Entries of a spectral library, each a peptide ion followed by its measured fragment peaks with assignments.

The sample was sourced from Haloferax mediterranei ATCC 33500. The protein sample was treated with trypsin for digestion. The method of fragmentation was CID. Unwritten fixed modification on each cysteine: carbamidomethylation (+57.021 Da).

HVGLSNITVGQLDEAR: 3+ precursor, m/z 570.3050
72.080 100 imm(V)
84.079 15
86.095 90 imm(L/I)
102.071 8
115.050 8
129.064 9
137.068 9
171.150 10
173.128 10 internal LS-28
174.121 8
176.118 10
186.120 7
201.122 19 internal LS
212.088 11
215.137 8 internal IT
237.131 12 b2
242.146 15
245.077 13 internal DE
246.159 15 y2
260.196 9
264.132 8
294.149 10
338.691 14
357.680 12 y6-17^2
361.203 16 b7^2
375.199 20 y3
386.194 27
386.684 8
394.206 25
402.720 24 b8-18^2
411.730 19 b8^2
423.582 8
444.226 8 y8^2
447.262 17
452.245 14
490.225 39 y4
490.269 14
498.281 17
501.468 17
538.925 15
548.238 14
554.576 13
558.966 8
584.330 8
590.296 15 b6-18
595.823 9
603.309 26 y5
604.319 16
608.316 49 b6
620.255 11
658.209 11
676.339 14
721.395 21 b7
723.877 8 b14-17^2
731.364 8 y6
732.383 14 b14^2
788.388 64 y7
804.436 14 b8-18
822.442 23 b8
877.490 10
887.457 44 y8
921.508 8 b9
988.495 14 y9
1181.503 9
Posterior probability: 99%

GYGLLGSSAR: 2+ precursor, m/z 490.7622
86.097 33 imm(L/I)
116.981 5
120.081 5
131.079 5
136.075 41 imm(Y)
143.118 13
159.072 5
171.110 12
175.117 9 y1
193.096 78 a2
199.176 6
203.077 5 b2-18
219.148 4
221.091 38 b2
227.177 5 internal LL
243.145 4
278.113 72 b3
289.156 8
295.661 11 y6^2
341.220 19 internal GLLG
346.176 11
352.217 4
356.193 5
363.204 33 a4
372.199 5 y8-17^2
380.712 11 y8^2
391.197 35 b4
398.198 4
402.231 7
402.792 7
408.183 4
416.165 5
419.860 6
420.228 17 y4
422.429 6
431.265 5
444.175 7
447.739 6
448.264 5
451.667 5
455.913 7
459.254 12
462.257 6 y9^2
464.439 4
470.920 5
473.238 7
476.286 22 a5
477.241 99 y5
481.758 20 precursor-18^2
504.286 20 b5
513.832 7
533.304 4
562.294 4
572.118 4
590.326 100 y6
609.701 7
613.298 6
703.405 13 y7
736.364 6
760.436 38 y8
762.390 5
795.394 4
810.404 6
861.936 4
Posterior probability: 99%